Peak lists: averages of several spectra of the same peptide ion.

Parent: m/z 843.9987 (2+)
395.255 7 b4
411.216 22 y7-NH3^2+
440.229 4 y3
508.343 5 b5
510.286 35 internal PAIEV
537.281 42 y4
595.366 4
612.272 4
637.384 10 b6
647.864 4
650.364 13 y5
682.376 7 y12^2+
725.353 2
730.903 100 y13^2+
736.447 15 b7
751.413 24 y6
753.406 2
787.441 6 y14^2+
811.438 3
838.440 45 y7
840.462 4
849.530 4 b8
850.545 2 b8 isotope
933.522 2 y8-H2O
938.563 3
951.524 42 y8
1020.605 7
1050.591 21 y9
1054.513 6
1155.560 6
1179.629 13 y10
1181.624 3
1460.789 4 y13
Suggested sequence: LLPAIEVLSTLPHQR [99%]
Elemental formula: C77H131N21O21 | Bonds covered: 12 of 14 | Order not shown by the fragments: H13-R15

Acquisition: Species sampled: Zea mays. Fragmented using CID.